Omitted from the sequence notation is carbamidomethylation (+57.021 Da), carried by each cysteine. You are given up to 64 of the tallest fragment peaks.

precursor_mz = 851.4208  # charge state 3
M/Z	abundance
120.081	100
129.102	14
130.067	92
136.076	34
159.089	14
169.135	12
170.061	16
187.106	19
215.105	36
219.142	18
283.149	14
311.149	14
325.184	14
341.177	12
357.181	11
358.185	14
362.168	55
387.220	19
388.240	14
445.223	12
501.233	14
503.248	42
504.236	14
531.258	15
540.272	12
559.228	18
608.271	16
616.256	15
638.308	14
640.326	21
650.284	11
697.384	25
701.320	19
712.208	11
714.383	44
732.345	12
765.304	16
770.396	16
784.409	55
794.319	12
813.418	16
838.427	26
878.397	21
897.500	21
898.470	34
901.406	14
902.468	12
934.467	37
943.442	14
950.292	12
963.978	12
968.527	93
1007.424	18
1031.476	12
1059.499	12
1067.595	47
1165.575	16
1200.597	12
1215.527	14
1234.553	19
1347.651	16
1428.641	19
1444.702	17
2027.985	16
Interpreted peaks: 697.384 y7 | 784.409 y8 | 897.500 y9 | 968.527 y10 | 1067.595 y11 | 813.418 y16(2+) | 898.470 y18(2+) | 963.978 y19(2+) | 2027.985 y20 | 215.105 b2 | 362.168 b3 | 608.271 b5-H2O | 187.106 a2 | 120.081 immonium F | 136.076 immonium Y
Hits:
1. DVFYTMGLSDQDIVALSGGHTLGR | 90%
Modifications: none | Elemental formula: C111H174N30O37S | Calculated monoisotopic mass: 2551.2377 Da | Bond coverage: 11 of 23

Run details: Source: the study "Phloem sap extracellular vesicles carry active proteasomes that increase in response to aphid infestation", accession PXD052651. Source organism: Cucumis melo var. momordica. The study characterises the proteome of extracellular vesicles isolated from melon phloem sap and asks how it changes in response to aphid infestation. Vesicle samples from aphid-infested and non-infested plants were analysed; each run holds two pooled samples, with two runs per condition. Recorded for this sample: material: phloem sap extracellular vesicles. Protein cleavage by trypsin. Data acquired on TripleTOF 5600.